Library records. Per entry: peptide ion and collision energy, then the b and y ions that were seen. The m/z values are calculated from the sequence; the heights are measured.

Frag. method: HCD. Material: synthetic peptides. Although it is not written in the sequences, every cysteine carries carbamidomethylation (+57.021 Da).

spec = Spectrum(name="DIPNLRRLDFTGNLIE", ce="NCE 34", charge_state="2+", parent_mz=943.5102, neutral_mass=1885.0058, peaks=[(148.060, 40, "y1"), (229.118, 30, "b2"), (261.145, 50, "y2"), (489.796, 90, "b8^2"), (547.309, 300, "b9^2"), (620.844, 30, "b10^2"), (646.341, 20, "y6"), (671.367, 10, "b11^2"), (699.878, 50, "b12^2"), (709.399, 20, "b6"), (756.900, 70, "b13^2"), (793.409, 60, "y7"), (813.442, 100, "b14^2"), (829.455, 170, "y14^2"), (869.984, 110, "b15^2"), (885.997, 999, "y15^2"), (978.584, 20, "b8"), (1093.611, 60, "b9")])

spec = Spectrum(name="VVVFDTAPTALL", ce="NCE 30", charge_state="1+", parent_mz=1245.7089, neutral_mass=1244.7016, peaks=[(199.144, 310, "b2"), (245.186, 50, "y2"), (298.213, 260, "b3"), (316.223, 50, "y3"), (417.271, 40, "y4"), (445.281, 60, "b4"), (514.324, 999, "y5"), (560.308, 80, "b5"), (585.361, 140, "y6"), (661.356, 130, "b6"), (686.408, 30, "y7"), (732.393, 160, "b7"), (829.445, 20, "b8"), (930.493, 20, "b9"), (1001.530, 20, "b10")])

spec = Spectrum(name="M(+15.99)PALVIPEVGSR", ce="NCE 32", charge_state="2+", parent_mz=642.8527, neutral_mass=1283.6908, peaks=[(175.119, 60, "y1"), (245.095, 440, "b2"), (316.133, 340, "b3"), (319.172, 30, "y3"), (322.672, 60, "y6^2"), (379.214, 20, "y7^2"), (418.241, 120, "y4"), (429.217, 260, "b4"), (528.285, 180, "b5"), (547.283, 20, "y5"), (569.335, 30, "y11^2"), (641.369, 50, "b6"), (644.336, 999, "y6"), (757.420, 649, "y7"), (856.489, 759, "y8"), (969.573, 639, "y9"), (1040.610, 270, "y10"), (1137.663, 110, "y11")])

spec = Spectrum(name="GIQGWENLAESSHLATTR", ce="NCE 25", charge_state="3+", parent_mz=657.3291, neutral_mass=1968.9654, peaks=[(171.113, 120, "b2"), (299.171, 120, "b3"), (356.193, 40, "b4"), (377.214, 20, "y3"), (436.733, 40, "y8^2"), (448.251, 30, "y4"), (501.254, 30, "y9^2"), (536.773, 120, "y10^2"), (542.272, 20, "b5"), (561.336, 30, "y5"), (593.315, 90, "y11^2"), (650.336, 190, "y12^2"), (698.394, 30, "y6"), (714.857, 370, "y13^2"), (785.426, 20, "y7"), (807.897, 270, "y14^2"), (836.408, 999, "y15^2"), (872.458, 50, "y8"), (900.437, 240, "y16^2"), (1001.501, 60, "y9"), (1072.538, 80, "y10")])

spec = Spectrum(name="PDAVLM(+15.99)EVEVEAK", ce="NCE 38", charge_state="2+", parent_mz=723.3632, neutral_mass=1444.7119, peaks=[(147.113, 110, "y1"), (213.087, 699, "b2"), (218.150, 210, "y2"), (284.124, 999, "b3"), (347.193, 100, "y3"), (383.193, 210, "b4"), (446.261, 150, "y4"), (496.277, 60, "b5"), (575.304, 110, "y5"), (643.312, 20, "b6"), (674.372, 80, "y6"), (772.355, 50, "b7"), (803.415, 80, "y7"), (871.423, 20, "b8"), (950.450, 60, "y8"), (1063.534, 50, "y9")])

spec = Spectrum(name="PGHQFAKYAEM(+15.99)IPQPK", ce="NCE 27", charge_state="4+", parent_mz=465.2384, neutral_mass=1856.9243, peaks=[(147.113, 80, "y1"), (155.081, 20, "b2"), (210.603, 30, "b4^2"), (235.142, 150, "y4^2"), (244.166, 500, "y2"), (284.137, 50, "b5^2"), (292.140, 60, "b3"), (319.656, 10, "b6^2"), (372.224, 20, "y3"), (377.186, 70, "b10^3"), (420.199, 90, "b4"), (426.197, 390, "b11^3"), (465.235, 340, "b8^2"), (469.277, 999, "y4"), (500.754, 40, "b9^2"), (565.275, 270, "b10^2"), (567.267, 40, "b5"), (582.361, 90, "y5"), (587.631, 30, "y15^3"), (638.305, 60, "b6"), (638.793, 519, "b11^2"), (646.339, 40, "y11^2"), (695.335, 40, "b12^2"), (719.874, 20, "y12^2"), (729.396, 30, "y6"), (766.399, 10, "b7")])

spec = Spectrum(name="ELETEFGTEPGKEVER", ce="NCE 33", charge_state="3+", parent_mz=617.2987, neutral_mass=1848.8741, peaks=[(175.119, 210, "y1"), (243.134, 263, "b2"), (304.162, 53, "y2"), (372.177, 53, "b3"), (403.230, 53, "y3"), (407.725, 579, "y7^2"), (472.246, 53, "y8^2"), (522.770, 79, "y9^2"), (532.273, 131, "y4"), (551.280, 631, "y10^2"), (624.815, 999, "y11^2"), (660.367, 26, "y5"), (689.336, 368, "y12^2"), (717.389, 158, "y6"), (739.860, 394, "y13^2"), (804.381, 289, "y14^2"), (814.442, 999, "y7"), (943.484, 131, "y8"), (1044.532, 79, "y9"), (1101.553, 158, "y10"), (1248.622, 79, "y11")])

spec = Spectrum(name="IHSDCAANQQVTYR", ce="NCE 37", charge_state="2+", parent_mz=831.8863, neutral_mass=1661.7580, peaks=[(175.119, 421, "y1"), (251.150, 868, "b2"), (338.182, 171, "y2"), (439.230, 158, "y3"), (538.298, 53, "y4"), (666.357, 92, "y5"), (755.314, 39, "b7"), (775.344, 145, "y13^2"), (794.416, 79, "y6"), (908.458, 197, "y7"), (979.496, 197, "y8"), (1050.533, 210, "y9"), (1210.563, 289, "y10"), (1325.590, 315, "y11"), (1412.622, 999, "y12")])

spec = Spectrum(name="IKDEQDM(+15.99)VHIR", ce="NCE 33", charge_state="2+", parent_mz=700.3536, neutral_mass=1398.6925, peaks=[(175.119, 646, "y1"), (242.186, 353, "b2"), (288.203, 294, "y2"), (357.213, 264, "b3"), (425.262, 588, "y3"), (486.256, 88, "b4"), (524.330, 235, "y4"), (579.764, 176, "y9^2"), (614.314, 88, "b5"), (643.812, 823, "y10^2"), (671.366, 176, "y5"), (729.341, 118, "b6"), (786.393, 323, "y6"), (914.451, 235, "y7"), (975.445, 88, "b8"), (1043.494, 323, "y8"), (1112.504, 88, "b9"), (1158.521, 999, "y9"), (1225.588, 118, "b10")])

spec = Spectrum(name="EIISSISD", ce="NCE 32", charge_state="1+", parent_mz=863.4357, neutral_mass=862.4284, peaks=[(221.077, 200, "y2"), (243.134, 999, "b2"), (334.161, 70, "y3"), (356.218, 450, "b3"), (443.250, 130, "b4"), (508.225, 30, "y5"), (530.282, 100, "b5"), (621.309, 30, "y6"), (730.398, 10, "b7")])

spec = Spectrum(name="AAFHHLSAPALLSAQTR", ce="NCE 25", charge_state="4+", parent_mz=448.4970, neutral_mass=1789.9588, peaks=[(143.081, 10, "b2"), (175.119, 20, "y1"), (238.135, 10, "y4^2"), (276.167, 50, "y2"), (281.651, 50, "y5^2"), (338.193, 30, "y6^2"), (404.225, 200, "y3"), (418.214, 80, "b8^2"), (439.575, 10, "b13^3"), (466.741, 170, "b9^2"), (475.262, 230, "y4"), (502.259, 999, "b10^2"), (550.302, 10, "y15^3"), (558.801, 420, "b11^2"), (562.294, 839, "y5"), (615.343, 30, "b12^2"), (658.859, 10, "b13^2"), (675.378, 110, "y6"), (677.352, 20, "b6"), (764.384, 20, "b7"), (835.421, 100, "b8"), (1003.511, 130, "b10"), (1116.595, 20, "b11")])

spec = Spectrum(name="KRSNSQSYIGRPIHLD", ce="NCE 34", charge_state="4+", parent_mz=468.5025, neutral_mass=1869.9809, peaks=[(134.045, 180, "y1"), (186.621, 20, "b3^2"), (243.643, 80, "b4^2"), (247.129, 819, "y2"), (285.203, 40, "b2"), (287.159, 450, "b5^2"), (297.666, 30, "y5^2"), (351.188, 130, "b6^2"), (361.870, 10, "y9^3"), (372.235, 60, "b3"), (384.188, 360, "y3"), (394.704, 90, "b7^2"), (404.227, 260, "y7^2"), (426.562, 170, "b11^3"), (458.913, 70, "b12^3"), (460.769, 529, "y8^2"), (476.236, 90, "b8^2"), (486.278, 270, "b4"), (496.607, 370, "b13^3"), (497.272, 130, "y4"), (532.778, 50, "b9^2"), (542.301, 559, "y9^2"), (573.310, 270, "b5"), (581.636, 40, "y15^3"), (585.817, 859, "y10^2"), (594.325, 130, "y5"), (639.339, 120, "b11^2"), (649.846, 40, "y11^2"), (687.865, 80, "b12^2"), (693.362, 20, "y12^2"), (701.369, 60, "b6"), (744.408, 999, "b13^2"), (750.426, 20, "y6"), (807.447, 300, "y7"), (812.937, 30, "b14^2"), (920.531, 170, "y8"), (951.464, 20, "b8"), (1083.595, 30, "y9")])

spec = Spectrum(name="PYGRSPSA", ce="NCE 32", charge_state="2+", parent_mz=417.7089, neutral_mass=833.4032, peaks=[(177.087, 10, "y2"), (261.123, 30, "b2"), (274.140, 70, "y3"), (281.143, 20, "b5^2"), (361.172, 30, "y4"), (373.185, 20, "b7^2"), (517.273, 10, "y5"), (561.278, 20, "b5"), (574.294, 539, "y6"), (737.358, 999, "y7")])

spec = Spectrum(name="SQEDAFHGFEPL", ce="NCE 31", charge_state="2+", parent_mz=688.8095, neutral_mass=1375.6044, peaks=[(132.102, 40, "y1"), (216.098, 260, "b2"), (229.155, 999, "y2"), (345.140, 30, "b3"), (460.167, 20, "b4"), (531.205, 10, "b5"), (623.262, 10, "b11^2"), (678.273, 10, "b6"), (699.346, 40, "y6"), (815.332, 50, "b7"), (846.414, 30, "y7"), (872.353, 40, "b8"), (917.452, 30, "y8"), (1019.422, 90, "b9"), (1032.479, 50, "y9"), (1148.464, 310, "b10"), (1161.521, 120, "y10")])